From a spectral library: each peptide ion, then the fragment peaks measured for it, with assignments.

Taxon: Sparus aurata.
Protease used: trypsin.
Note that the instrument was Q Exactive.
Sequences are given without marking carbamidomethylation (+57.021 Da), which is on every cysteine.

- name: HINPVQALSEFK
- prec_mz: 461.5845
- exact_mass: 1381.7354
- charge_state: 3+
m/z  Rel. Int. %  assignment
101.071  20  imm(Q)
102.055  8  imm(E)
110.071  47  imm(H)
120.080  27  imm(F)
129.102  29  y1-H2O
130.086  11  y1-NH3
136.075  18
147.112  17  y1
157.133  10  int(AL-CO)
167.055  7
169.133  8  int(PV-CO)
173.128  7  int(LS-CO)
175.118  8
185.128  7  int(AL)
197.127  5  int(PV)
199.070  6  int(SE-H2O)
201.122  11  int(LS)
207.112  6
217.081  8  int(SE)
223.154  9  a2
231.625  5  b4++
251.149  14  b2
258.649  6
267.162  31
294.180  26  y2
313.186  5  int(QAL)
347.181  52  b3-H2O
359.026  54
365.191  100  b3
414.268  10
428.248  10  b8-H2O++
429.087  21
510.253  20  y4
561.312  13  b5
623.336  12  y5
648.379  7
694.374  16  y6
804.419  7  y7-H2O
805.405  19  y7-NH3
822.431  17  y7
END
Assignment confidence: almost certain, 99%

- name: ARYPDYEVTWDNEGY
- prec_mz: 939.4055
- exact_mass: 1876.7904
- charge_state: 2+
m/z  Rel. Int. %  assignment
129.102  61
130.065  22
130.086  28
136.075  59  imm(Y)
138.055  47
147.112  35
159.091  60  imm(W)
182.081  44  y1
204.086  24
226.154  28
230.077  60
244.092  46
288.134  21
342.092  22
359.119  73  int(DNE)
388.097  30
436.240  44
501.181  38
506.187  32
572.218  50
603.286  65  b5
605.256  21
643.255  34
895.391  100  b7
919.390  24
923.484  21
966.466  38  a8
994.460  90  b8
1018.462  22
1051.487  23
1060.543  27
1066.535  44
1067.513  41  a9
1077.496  26  b9-H2O
1095.508  68  b9
1173.628  30
1253.592  32  a10
1281.580  42  b10
1396.612  56  b11
1510.652  21  b12
END
Assignment confidence: almost certain, 99%

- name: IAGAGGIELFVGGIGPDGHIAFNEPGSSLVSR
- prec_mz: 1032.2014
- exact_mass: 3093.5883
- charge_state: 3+
m/z  Rel. Int. %  assignment
215.138  19
228.133  18  int(GGI)
242.149  69  b3
262.150  19  y2
274.091  18
285.191  19
325.185  22  int(GIGP)
328.197  20
342.213  16
399.233  45  a6
427.228  43  b6
512.318  25  a7
540.313  20  b7
555.311  21
556.271  20
669.354  29  b8
782.437  19  b9
802.438  100  y8
917.410  19
920.448  59  y18++
1005.501  28  y20++
1030.491  18
1034.012  84  y21++
1045.520  36  y10
1075.037  16  y22-NH3++
1083.544  64  y22++
1157.082  44  y23++
1157.580  82  y23++ isotope
1192.589  47  y11
1213.626  23  y24++
1214.124  45  y24++ isotope
1263.627  93  y12
1269.137  18  y25-H2O++
1278.143  52  y25++
1334.668  17
1376.719  40  y13
1391.705  20  y28++
1456.234  18
1570.795  34  y15
1839.894  28  y18
END
Assignment confidence: almost certain, 99%

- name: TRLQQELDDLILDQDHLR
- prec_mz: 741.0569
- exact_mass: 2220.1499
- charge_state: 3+
m/z  Rel. Int. %  assignment
175.118  15  y1
199.179  7
201.122  12  int(LD-CO)
218.149  12
229.117  10  int(LD)
233.164  17
241.128  5  b2-NH3
261.158  8
288.202  8  y2
344.143  8  int(LDD)
378.702  7  b6++
392.189  8  y6++
425.260  29  y3
448.731  14  y7++
499.296  15  b4
505.274  6  y8++
540.287  11  y4
550.271  13  b9++
610.287  6
627.354  13  b5
651.317  8  y5-NH3
668.344  33  y5
728.349  6
756.396  28  b6
783.370  64  y6
803.884  6
869.480  7  b7
875.421  7
879.431  6  y7-NH3
896.454  100  y7
984.506  13  b8
1005.481  6
1009.538  31  y8
1099.532  98  b9
1118.528  7
1212.617  54  b10
1219.564  14
1237.643  8  y10
1297.708  7  a11
1325.702  18  b11
END
Assignment confidence: almost certain, 99%

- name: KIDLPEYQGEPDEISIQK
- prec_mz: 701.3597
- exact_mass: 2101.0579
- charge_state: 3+
m/z  Rel. Int. %  assignment
147.112  15  y1
187.070  12
190.052  11
213.086  16
227.065  11
227.102  18
227.174  10
228.133  14
230.112  12
244.092  100
244.165  14
258.144  13  y2-NH3
337.120  12
342.128  20  int(EPD)
357.175  83
390.164  10  int(PEY)
442.301  13  a4
455.211  12  int(DLPE)
465.249  38  y8++
470.260  17
470.296  18  b4
475.285  21  y4
518.224  10  int(PEYQ)
524.233  12
637.331  41
696.389  35  b6
704.285  9  int(PEYQGE)
717.410  11  y6
763.395  20
820.416  79
832.439  13  y7
859.452  19  b7
915.499  10
929.490  80  y8
933.500  60
1044.542  11
1046.584  29
1115.553  17  y10
1159.670  14
1173.574  12  b10
END
Assignment confidence: almost certain, 99%